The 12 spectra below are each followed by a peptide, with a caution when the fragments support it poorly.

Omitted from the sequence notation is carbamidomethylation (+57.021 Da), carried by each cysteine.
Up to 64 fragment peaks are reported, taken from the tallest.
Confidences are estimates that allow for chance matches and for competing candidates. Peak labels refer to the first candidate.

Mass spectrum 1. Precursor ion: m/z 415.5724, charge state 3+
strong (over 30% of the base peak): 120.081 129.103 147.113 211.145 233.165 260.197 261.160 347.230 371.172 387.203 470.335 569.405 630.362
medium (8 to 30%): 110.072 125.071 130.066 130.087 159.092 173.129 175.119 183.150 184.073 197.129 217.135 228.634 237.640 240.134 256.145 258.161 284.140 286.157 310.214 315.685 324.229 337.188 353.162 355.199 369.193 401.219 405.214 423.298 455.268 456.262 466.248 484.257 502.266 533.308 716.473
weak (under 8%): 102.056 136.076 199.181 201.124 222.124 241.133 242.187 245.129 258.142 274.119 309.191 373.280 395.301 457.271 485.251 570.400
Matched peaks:
y1+ 147.113
y2+ 260.197
y3+ 347.230
y4+ 533.308
y5+ 630.362
y5++ 315.685
b2+ 258.142
b3+ 405.214
b4+ 502.266
y1-H2O+ 129.103
y1-NH3+ 130.087
y2-H2O+ 242.187
b2-H2O+ 240.134
b3-H2O+ 387.203
b4-H2O+ 484.257
a1+ 102.056
internal PWS-H2O 353.162
internal PWS 371.172
internal FPLP 455.268
F immonium 120.081
W immonium 159.092
Top hit: EKFPLPWSIK 99%
Chemical formula: C62H93N13O14
Monoisotopic mass: 1243.6965 Da
Intensity explained: 45%
Cleavages seen: 8 of 9
Source protein: HAD superfamily hydrolase (NCU08666, Q7S8W9)
Protein positions: 42-51

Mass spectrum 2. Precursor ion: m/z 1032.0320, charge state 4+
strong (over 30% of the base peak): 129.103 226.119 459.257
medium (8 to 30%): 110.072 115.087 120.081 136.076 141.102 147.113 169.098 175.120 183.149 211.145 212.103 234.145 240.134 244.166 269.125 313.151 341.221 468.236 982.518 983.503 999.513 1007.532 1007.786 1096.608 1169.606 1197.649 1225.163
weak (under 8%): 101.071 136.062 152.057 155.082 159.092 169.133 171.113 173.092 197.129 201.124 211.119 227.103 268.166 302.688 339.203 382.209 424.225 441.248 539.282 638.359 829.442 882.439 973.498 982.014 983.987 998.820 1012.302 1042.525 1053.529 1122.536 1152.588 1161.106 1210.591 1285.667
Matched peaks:
y1+ 147.113
y2+ 234.145
y4+ 459.257
y8+ 829.442
y11+ 1096.608
y12+ 1197.649
y1-H2O+ 129.103
y3-NH3++ 173.092
y4-H2O+ 441.248
y10-NH3+ 982.518
b2-NH3+ 211.119
b5-H3PO4+ 468.236
b11-H3PO4+ 1042.525
b23-H3PO4++ 1161.106
p-H3PO4++++ 1007.532
internal PAV 268.166
internal PNG 269.125
internal PQS 313.151
internal PIQ 339.203
internal PNGI 382.209
internal PAVAEA 539.282
Q immonium 101.071
p-H3PO4++++ 13C 1007.786
Top hit: ARGNS[+79.9663]TASTTLPIQQRPATATTNKPNGITPAVAEAVPQSK 40%; or ARGNSTAS[+79.9663]TTLPIQQRPATATTNKPNGITPAVAEAVPQSK 15%; or ARGNSTASTT[+79.9663]LPIQQRPATATTNKPNGITPAVAEAVPQSK 10%; or ARGNST[+79.9663]ASTTLPIQQRPATATTNKPNGITPAVAEAVPQSK 10%
These differ only in where the modification sits.

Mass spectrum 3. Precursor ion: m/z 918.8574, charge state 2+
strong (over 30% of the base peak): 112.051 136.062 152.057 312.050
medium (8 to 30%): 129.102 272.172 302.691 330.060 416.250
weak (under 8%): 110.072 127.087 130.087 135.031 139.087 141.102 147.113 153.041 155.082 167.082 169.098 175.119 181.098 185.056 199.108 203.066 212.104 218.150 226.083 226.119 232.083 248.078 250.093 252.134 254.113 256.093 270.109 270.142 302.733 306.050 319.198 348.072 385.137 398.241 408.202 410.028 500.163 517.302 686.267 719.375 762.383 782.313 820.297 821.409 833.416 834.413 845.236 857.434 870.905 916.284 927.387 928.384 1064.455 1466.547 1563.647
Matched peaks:
y1+ 147.113
y2+ 218.150
y3+ 319.198
y4+ 416.250
y5+ 517.302
y7+ 719.375
y10+ 1064.455
y14+ 1466.547
y15++ 782.313
b2+ 203.066
y1-H2O+ 129.102
y1-NH3+ 130.087
y4-H2O+ 398.241
b2-H2O+ 185.056
b3-H2O+ 256.093
Top hit: DSAPGDDDDDDAMTPTAK 90%
Chemical formula: C71H109N19O36S
Monoisotopic mass: 1835.7003 Da
Intensity explained: 13%
Cleavages seen: 10 of 17
Source protein: CAP-Gly domain-containing protein (NCU07400, Q7S1L4)
Protein positions: 575-592

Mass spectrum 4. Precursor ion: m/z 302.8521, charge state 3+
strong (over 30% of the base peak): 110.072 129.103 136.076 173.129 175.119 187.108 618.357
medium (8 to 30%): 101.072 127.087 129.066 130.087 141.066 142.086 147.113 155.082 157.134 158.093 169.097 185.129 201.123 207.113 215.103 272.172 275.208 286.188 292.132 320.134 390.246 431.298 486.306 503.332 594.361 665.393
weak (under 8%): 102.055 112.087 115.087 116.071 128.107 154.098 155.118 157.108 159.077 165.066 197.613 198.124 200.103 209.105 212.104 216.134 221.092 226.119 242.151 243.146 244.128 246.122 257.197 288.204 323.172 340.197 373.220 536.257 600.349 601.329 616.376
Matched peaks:
y1+ 147.113
y2+ 275.208
y4+ 431.298
y5+ 594.361
y6+ 665.393
b3+ 242.151
y1-H2O+ 129.103
y1-NH3+ 130.087
y2-H2O+ 257.197
Y immonium 136.076
Top hit: IGAAYGVKK 90%
Chemical formula: C42H71N11O11
Monoisotopic mass: 905.5335 Da
Intensity explained: 23%
Cleavages seen: 5 of 8
Source protein: Phosphoglucomutase (NCU10058, Q7SCJ9)
Protein positions: 74-82

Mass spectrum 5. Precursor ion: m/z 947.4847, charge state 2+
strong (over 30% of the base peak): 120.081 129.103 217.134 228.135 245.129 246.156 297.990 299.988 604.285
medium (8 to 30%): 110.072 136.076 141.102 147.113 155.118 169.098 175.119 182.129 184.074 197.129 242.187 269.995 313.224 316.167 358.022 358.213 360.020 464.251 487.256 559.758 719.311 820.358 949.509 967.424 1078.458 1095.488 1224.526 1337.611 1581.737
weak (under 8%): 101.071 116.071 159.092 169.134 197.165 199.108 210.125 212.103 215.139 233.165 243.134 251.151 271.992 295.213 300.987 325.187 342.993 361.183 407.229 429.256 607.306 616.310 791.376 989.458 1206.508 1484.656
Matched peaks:
y1+ 175.119
y2+ 246.156
y3+ 361.183
y5+ 604.285
y6+ 719.311
y7+ 820.358
y8+ 967.424
y9+ 1095.488
y10+ 1224.526
y11+ 1337.611
y13+ 1581.737
y13++ 791.376
b2+ 242.187
b3+ 313.224
y9-NH3+ 1078.458
y10-H2O+ 1206.508
b3-H2O+ 295.213
internal AP-CO 141.102
internal AP 169.098
internal LE-CO 215.139
internal PF-CO 217.134
internal LE 243.134
internal PF 245.129
internal APF 316.167
internal PFL 358.213
internal PFLE 487.256
Q immonium 101.071
F immonium 120.081
W immonium 159.092
Top hit: LKAPFLEQFTDGWDAR 90%
Chemical formula: C88H128N22O25
Monoisotopic mass: 1892.9421 Da
Intensity explained: 56%
Cleavages seen: 12 of 15
Source protein: Calreticulin (NCU09265, Q7SF45)
Protein positions: 57-72

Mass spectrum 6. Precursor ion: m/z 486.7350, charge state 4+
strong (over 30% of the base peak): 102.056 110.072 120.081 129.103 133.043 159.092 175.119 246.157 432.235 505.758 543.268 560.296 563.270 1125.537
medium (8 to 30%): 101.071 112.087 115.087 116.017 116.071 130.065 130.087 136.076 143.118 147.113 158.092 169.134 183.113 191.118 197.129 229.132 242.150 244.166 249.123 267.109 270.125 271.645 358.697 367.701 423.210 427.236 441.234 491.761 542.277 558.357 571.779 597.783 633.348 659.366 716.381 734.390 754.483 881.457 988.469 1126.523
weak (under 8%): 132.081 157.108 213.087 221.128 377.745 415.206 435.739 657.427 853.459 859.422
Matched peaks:
y1+ 175.119
y2+ 246.157
y3+ 432.235
y4+ 560.296
y5+ 659.366
b2+ 267.109
b3+ 423.210
b5+ 633.348
b6+ 734.390
b6++ 367.701
b7+ 881.457
b7++ 441.234
b8++ 505.758
b9+ 1125.537
b9++ 563.270
y1-H2O+ 157.108
y1-NH3+ 158.092
y2-NH3+ 229.132
y3-NH3+ 415.206
y4-NH3+ 543.268
b6-H2O+ 716.381
b6-H2O++ 358.697
internal TF-CO 221.128
internal TF 249.123
Q immonium 101.071
E immonium 102.056
H immonium 110.072
R-NH3 immonium 112.087
F immonium 120.081
C(cam) immonium 133.043
W immonium 159.092
Top hit: HERPLTFEDCVQWAR 99%
Chemical formula: C85H126N26O25S
Monoisotopic mass: 1942.9108 Da
Intensity explained: 68%
Cleavages seen: 12 of 14
Source protein: Ubiquitin-activating enzyme E1 1 (NCU04370, Q7RWR0)
Protein positions: 673-687

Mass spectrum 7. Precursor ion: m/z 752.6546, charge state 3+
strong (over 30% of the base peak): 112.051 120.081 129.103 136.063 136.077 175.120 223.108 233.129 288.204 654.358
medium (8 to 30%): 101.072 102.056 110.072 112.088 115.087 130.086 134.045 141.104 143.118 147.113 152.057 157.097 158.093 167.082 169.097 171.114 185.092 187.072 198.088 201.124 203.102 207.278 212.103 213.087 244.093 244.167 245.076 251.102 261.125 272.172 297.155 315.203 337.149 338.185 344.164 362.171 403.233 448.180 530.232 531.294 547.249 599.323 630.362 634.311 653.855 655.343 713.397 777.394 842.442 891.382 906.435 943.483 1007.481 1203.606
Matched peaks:
y1+ 175.120
y2+ 288.204
y3+ 403.233
y4+ 531.294
y5+ 630.362
y6+ 777.394
y7+ 906.435
y8+ 1007.481
y10++ 634.311
b2+ 251.102
y1-NH3+ 158.093
y6-CH4SO+ 713.397
y7-CH4SO+ 842.442
y8-CH4SO+ 943.483
y10-CH4SO+ 1203.606
b4-H3PO4+ 448.180
b5-H3PO4+ 547.249
b8-H3PO4+ 891.382
a2+ 223.108
internal TPY-H2O 344.164
internal TPY 362.171
Q immonium 101.072
E immonium 102.056
R-NH3 immonium 112.088
Y immonium 136.077
Top hit: SYS[+79.9663]QVDQTPYTEM[+15.9949]VQDLR 45%; or SYSQVDQT[+79.9663]PYTEM[+15.9949]VQDLR 40%; or S[+79.9663]YSQVDQTPYTEM[+15.9949]VQDLR 10%
These differ only in where the modification sits.
Source protein: Transcription factor vib-1 (vib-1, Q9C2N1)
Protein positions: 96-113

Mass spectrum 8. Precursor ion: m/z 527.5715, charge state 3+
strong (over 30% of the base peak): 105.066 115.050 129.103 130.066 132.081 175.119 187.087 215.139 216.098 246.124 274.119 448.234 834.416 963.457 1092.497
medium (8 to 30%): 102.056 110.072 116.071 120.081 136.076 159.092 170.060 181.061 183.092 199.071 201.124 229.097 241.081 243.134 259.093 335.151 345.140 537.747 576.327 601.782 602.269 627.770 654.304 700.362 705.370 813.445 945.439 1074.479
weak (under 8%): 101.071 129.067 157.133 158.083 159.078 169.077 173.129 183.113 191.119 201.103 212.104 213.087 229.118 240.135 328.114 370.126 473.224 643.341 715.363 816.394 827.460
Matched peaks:
y1+ 175.119
y2+ 335.151
y3+ 448.234
y4+ 576.327
y5+ 705.370
y6+ 834.416
y7+ 963.457
y8+ 1092.497
y10++ 654.304
b2+ 274.119
y6-H2O+ 816.394
y7-H2O+ 945.439
y7-H2O++ 473.224
y8-H2O+ 1074.479
y8-H2O++ 537.747
y9-H2O++ 601.782
y9-NH3++ 602.269
a2+ 246.124
internal SQ 216.098
internal EE-H2O 241.081
internal EE 259.093
internal SQE 345.140
Q immonium 101.071
E immonium 102.056
W immonium 159.092
Top hit: SWSQEEEEKLCR 99%
Chemical formula: C65H101N19O25S
Monoisotopic mass: 1579.6937 Da
Intensity explained: 51%
Cleavages seen: 9 of 11
Source protein: Spermidine synthase (spe-3, Q9Y8H7)
Protein positions: 258-269

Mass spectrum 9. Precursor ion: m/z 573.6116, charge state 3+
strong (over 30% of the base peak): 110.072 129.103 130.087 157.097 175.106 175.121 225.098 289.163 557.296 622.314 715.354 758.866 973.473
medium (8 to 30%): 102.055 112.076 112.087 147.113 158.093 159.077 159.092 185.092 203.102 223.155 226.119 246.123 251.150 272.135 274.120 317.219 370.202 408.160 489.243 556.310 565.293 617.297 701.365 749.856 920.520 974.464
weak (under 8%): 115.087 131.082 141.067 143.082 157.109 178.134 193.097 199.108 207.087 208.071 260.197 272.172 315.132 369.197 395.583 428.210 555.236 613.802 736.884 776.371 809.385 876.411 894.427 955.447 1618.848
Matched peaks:
y1+ 175.121
y2+ 289.163
y4+ 489.243
y6+ 617.297
y9+ 876.411
y10+ 973.473
y11++ 565.293
y12++ 622.314
y13++ 715.354
y14++ 758.866
y15++ 809.385
b2+ 203.102
y1-H2O+ 157.109
y1-NH3+ 158.093
y2-NH3+ 272.135
y10-H2O+ 955.447
y12-NH3++ 613.802
y14-H2O++ 749.856
b2-H2O+ 185.092
a2+ 175.106
internal AA-CO 115.087
internal TG-CO 131.082
internal TG-H2O 141.067
internal AA 143.082
internal TG 159.077
internal PT 199.108
internal SW-CO 246.123
internal SW 274.120
internal AEN 315.132
E immonium 102.055
R-NH3 immonium 112.087
W immonium 159.092
Top hit: TTSWNRPTGTGAAENR 99%
Chemical formula: C70H111N25O26
Monoisotopic mass: 1717.8132 Da
Intensity explained: 51%
Cleavages seen: 11 of 15
Source protein: E3 ubiquitin-protein ligase (NCU03947, Q7RV01)
Protein positions: 266-281

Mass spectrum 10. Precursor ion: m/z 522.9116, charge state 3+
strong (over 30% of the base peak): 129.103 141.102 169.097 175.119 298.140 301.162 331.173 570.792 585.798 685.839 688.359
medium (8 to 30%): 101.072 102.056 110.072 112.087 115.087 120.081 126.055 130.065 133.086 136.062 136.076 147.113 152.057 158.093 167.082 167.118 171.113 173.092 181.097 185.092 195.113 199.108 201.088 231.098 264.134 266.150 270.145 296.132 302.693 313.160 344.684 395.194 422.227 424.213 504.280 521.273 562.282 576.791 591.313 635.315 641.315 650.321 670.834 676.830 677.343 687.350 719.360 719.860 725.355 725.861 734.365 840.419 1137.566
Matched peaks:
y1+ 175.119
y4+ 504.280
y5+ 591.313
y6+ 688.359
y6++ 344.684
y1-NH3+ 158.093
y12-H3PO4++ 670.834
b4-H3PO4+ 424.213
b5-H3PO4+ 521.273
E immonium 102.056
R-NH3 immonium 112.087
Y immonium 136.076
Top hit: KES[+79.9663]PPPYPSVTER 70%; or KESPPPY[+79.9663]PSVTER 30%
These differ only in where the modification sits.
Source protein: Ser/arg-related nuclear matrix protein (NCU03758, Q1K7B6)
Protein positions: 452-464

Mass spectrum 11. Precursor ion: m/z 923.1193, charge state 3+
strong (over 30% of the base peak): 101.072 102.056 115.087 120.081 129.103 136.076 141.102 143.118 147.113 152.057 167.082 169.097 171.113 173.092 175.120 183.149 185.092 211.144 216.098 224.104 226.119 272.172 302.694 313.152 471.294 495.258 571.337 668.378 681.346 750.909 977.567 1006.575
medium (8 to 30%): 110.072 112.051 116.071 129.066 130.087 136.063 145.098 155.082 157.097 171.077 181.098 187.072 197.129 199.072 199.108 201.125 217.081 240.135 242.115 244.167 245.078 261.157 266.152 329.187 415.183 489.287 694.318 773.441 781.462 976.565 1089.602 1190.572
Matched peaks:
y1+ 175.120
y2+ 272.172
y6+ 668.378
y7+ 781.462
y9+ 1006.575
b2+ 216.098
b3+ 329.187
b2-NH3+ 199.072
internal PSG-H2O 224.104
internal PSG 242.115
internal PSGA 313.152
internal TPSE 415.183
Q immonium 101.072
E immonium 102.056
Top hit: SQIDTPSETPLPSGAVT[+79.9663]PQLPELGPR 85%
Chemical formula: C117H192N31O44P
Monoisotopic mass: 2766.3477 Da
Intensity explained: 28%
Cleavages seen: 7 of 25
Source protein: RNA helicase (NCU05802, Q7S5P1)
Protein positions: 242-267

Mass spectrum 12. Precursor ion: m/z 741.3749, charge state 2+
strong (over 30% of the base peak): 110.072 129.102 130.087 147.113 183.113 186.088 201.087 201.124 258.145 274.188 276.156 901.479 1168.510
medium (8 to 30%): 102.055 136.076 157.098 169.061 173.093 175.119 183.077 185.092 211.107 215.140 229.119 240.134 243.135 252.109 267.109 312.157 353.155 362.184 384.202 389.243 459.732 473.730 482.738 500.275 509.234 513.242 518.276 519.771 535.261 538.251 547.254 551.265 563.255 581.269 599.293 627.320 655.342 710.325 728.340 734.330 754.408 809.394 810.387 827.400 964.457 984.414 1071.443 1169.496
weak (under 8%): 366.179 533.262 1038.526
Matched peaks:
y1+ 147.113
y2+ 276.156
y3+ 389.243
y4+ 518.276
y5+ 655.342
y6+ 754.408
y7+ 901.479
y8+ 1038.526
y8++ 519.771
y10++ 627.320
b2+ 229.119
b5+ 581.269
b6+ 728.340
b7+ 827.400
b8+ 964.457
b8++ 482.738
b9++ 547.254
y1-H2O+ 129.102
y1-NH3+ 130.087
y2-H2O+ 258.145
y4-H2O+ 500.275
b2-H2O+ 211.107
b3-H2O+ 312.157
b5-H2O+ 563.255
b6-H2O+ 710.325
b7-H2O+ 809.394
b7-NH3+ 810.387
b8-H2O++ 473.730
b9-H2O++ 538.251
a1+ 102.055
a2+ 201.124
internal EL-CO 215.140
internal EL 243.135
internal NH 252.109
internal HE 267.109
internal TNH 353.155
internal VHE 366.179
internal HFV 384.202
internal HELE 509.234
H immonium 110.072
Top hit: EVTNHFVHELEK 99%
Chemical formula: C66H100N18O21
Monoisotopic mass: 1480.7310 Da
Intensity explained: 68%
Cleavages seen: 9 of 11
Source protein: Phosphotransferase (emp-1, V5IP98)
Protein positions: 45-56

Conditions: The sample was sourced from Neurospora crassa. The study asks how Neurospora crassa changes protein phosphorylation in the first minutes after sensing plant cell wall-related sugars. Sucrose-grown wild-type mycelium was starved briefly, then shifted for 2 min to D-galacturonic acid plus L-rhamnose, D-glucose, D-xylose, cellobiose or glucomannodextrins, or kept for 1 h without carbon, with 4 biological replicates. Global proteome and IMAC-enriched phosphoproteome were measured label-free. The digestion used trypsin. The peptides were measured on Q Exactive.